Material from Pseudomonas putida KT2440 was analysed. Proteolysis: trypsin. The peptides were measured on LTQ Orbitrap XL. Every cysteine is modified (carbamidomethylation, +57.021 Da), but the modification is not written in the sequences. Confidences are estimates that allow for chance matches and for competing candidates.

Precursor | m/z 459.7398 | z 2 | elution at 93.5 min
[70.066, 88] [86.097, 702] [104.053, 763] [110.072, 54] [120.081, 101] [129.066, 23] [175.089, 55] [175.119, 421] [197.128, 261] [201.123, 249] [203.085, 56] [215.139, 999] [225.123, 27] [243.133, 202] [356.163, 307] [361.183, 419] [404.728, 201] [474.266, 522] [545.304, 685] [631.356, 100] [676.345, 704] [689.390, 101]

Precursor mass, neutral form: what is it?
Applying (m/z − 1.00728) × 2 yields 917.465 Da.

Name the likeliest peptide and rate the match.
{"EIMALADR": "99%"}

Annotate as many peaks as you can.
  215.139 a2
  104.053 immonium M
  676.345 y6
  86.097 immonium L/I
  545.304 y5
  474.266 y4
  175.119 y1
  361.183 y3
  356.163 b3-18
  243.133 b2
  203.085 int MA
  175.089 int MA-28
  225.123 b2-18

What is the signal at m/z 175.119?
The signal at m/z 175.119 is annotated y1: the last residue (R), charge 1+.

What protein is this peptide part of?
Methionine--tRNA ligase (metG, Q88NV7), residues 442 to 449.